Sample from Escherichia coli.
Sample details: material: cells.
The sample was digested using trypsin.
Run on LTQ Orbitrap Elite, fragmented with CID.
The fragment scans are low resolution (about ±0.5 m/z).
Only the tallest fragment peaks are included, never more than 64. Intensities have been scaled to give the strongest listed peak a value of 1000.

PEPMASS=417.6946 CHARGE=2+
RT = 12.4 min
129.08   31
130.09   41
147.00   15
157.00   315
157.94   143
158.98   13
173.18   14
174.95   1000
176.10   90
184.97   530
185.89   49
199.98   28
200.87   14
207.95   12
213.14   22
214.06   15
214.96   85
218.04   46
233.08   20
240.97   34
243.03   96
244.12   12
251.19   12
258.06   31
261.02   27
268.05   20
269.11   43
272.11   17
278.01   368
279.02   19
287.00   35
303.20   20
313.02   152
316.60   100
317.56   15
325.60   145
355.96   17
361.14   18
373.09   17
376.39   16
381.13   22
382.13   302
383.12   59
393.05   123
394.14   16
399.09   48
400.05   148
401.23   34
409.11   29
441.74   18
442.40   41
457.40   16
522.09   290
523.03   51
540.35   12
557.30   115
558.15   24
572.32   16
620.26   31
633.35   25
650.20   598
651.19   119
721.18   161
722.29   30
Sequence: IAQEDCR
Estimated probability: 0.99
Mods: none
Formula: C32H55N11O13S
Monoisotopic mass: 833.3702 Da
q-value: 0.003
Protein: Adenylate kinase (adk, P69442)
Residues: 72-78
Organism: Escherichia coli
Order taken from the database: none
Assignments:
ion	m/z
y1	174.95
y5	650.20
b2	184.97
y2	278.01
a2	157.00
y4	522.09
y6	721.18
b3	313.02
y5++	325.60
y3	393.05
y5 M+1	651.19
b5	557.30
y5-H2O++	316.60
y4 M+1	523.03
y6 M+1	722.29
y2-NH3	261.02
b5 M+1	558.15
y3 M+1	394.14